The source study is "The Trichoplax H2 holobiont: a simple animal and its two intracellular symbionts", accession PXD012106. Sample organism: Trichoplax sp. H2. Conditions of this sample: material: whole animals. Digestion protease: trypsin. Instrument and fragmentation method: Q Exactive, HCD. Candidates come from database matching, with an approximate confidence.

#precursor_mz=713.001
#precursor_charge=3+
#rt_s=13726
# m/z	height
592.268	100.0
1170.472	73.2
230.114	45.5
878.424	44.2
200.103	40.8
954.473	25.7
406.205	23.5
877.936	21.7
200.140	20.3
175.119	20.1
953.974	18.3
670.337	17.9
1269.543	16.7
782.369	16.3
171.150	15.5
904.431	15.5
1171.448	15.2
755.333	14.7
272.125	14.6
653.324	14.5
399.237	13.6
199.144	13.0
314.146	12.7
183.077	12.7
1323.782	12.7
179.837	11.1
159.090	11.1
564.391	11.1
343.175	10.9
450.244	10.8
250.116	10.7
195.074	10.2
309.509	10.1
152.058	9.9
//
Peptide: AQNIGWVVVGDENYGEGSSR [good, 90%]
Modified residues: none
Molecular formula: C91H137N27O33
Share of listed intensity explained: 54%
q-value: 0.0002
Order taken from the database: A1-Q2, I4-W6, G10-N13, G15-E16, G17-S19
Assignments: 592.268 (y6) | 1170.472 (y11) | 200.103 (b2) | 406.205 (y4) | 175.119 (y1) | 670.337 (b6) | 1269.543 (y12) | 171.150 (internal-VV-CO) | 755.333 (y7) | 272.125 (internal-VGD) | 199.144 (internal-VV) | 314.146 (b3) | 183.077 (b2-NH3) | 159.090 (imm. W) | 343.175 (internal-GWV)